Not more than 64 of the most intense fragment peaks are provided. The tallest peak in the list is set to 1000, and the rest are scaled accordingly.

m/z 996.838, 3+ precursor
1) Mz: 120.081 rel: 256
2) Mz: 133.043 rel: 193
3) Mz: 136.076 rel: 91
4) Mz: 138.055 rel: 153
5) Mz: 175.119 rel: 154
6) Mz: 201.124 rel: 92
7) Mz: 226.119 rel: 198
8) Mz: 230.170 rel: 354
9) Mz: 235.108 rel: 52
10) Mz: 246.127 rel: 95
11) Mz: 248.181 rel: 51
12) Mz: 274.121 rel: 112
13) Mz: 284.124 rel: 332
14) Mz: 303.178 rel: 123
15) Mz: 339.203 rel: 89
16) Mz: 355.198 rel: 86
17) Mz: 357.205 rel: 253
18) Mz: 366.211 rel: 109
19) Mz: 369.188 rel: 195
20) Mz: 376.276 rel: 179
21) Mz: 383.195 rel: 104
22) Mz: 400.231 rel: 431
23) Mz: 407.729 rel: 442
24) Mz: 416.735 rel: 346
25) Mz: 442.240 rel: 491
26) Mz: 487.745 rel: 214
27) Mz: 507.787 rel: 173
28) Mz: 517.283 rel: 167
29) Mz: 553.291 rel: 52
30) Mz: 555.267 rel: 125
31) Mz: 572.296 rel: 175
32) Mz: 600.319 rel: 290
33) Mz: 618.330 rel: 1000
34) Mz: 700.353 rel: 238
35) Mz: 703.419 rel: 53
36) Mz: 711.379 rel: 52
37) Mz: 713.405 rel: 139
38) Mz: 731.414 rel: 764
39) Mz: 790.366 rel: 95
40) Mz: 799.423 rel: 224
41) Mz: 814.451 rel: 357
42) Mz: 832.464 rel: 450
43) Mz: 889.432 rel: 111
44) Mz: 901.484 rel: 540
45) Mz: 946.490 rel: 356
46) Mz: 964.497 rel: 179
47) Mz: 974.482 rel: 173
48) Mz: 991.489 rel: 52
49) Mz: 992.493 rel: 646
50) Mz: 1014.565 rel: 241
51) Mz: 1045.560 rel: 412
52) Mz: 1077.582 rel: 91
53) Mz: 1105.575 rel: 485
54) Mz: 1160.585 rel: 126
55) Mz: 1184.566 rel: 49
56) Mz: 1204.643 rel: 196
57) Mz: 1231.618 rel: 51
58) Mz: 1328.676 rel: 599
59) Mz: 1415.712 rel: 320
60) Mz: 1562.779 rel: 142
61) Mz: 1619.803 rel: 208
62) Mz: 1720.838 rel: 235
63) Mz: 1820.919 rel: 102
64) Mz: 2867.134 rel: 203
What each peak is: 175.119 (y1) | 303.178 (y2) | 517.283 (b3) | 618.330 (b4) | 731.414 (b5) | 832.464 (b6) | 992.493 (b7) | 1105.575 (b8) | 1204.643 (b9) | 572.296 (y4-CH4SO) | 700.353 (y5-CH4SO) | 799.423 (y6-CH4SO) | 946.490 (y7-CH4SO) | 1045.560 (y8-CH4SO) | 1160.585 (y9-CH4SO) | 1231.618 (y10-CH4SO) | 1328.676 (y11-CH4SO) | 1415.712 (y12-CH4SO) | 1562.779 (y13-CH4SO) | 1619.803 (y14-CH4SO) | 1720.838 (y15-CH4SO) | 600.319 (b4-H2O) | 713.405 (b5-H2O) | 814.451 (b6-H2O) | 974.482 (b7-H2O) | 703.419 (a5) | 964.497 (a7) | 1077.582 (a8) | 284.124 (internal PAD) | 383.195 (internal PADV) | 120.081 (imm. F) | 133.043 (imm. C(cam)) | 230.170 (tag ion)
Proposed peptide: [TMT6plex]-ESATITC[Carbamidomethyl]LVTGFSPADVFVQWM[Oxidation]QR
Reliability: 0.90
Competing matches: none found
PTMs: a TMT 6/10/11-plex tag on the N-terminus, carbamidomethylation on C7 and oxidation on M22; Molecular formula: C130[13C]4H207N32[15N]O40S2; Calculated mass: 2987.4724 Da; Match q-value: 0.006; Neutral mass: 2987.492 Da

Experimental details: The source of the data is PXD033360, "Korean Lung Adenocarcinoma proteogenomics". This sample is of Homo sapiens origin. The sample: material: lung tissue; clinical group: never-smoker lung adenocarcinoma without EGFR or ALK alteration; extract: tryptic peptides, high-pH reversed-phase fraction, global proteome; fraction: 21. The protease used was trypsin. Spectra from Q Exactive, fragmentation method HCD.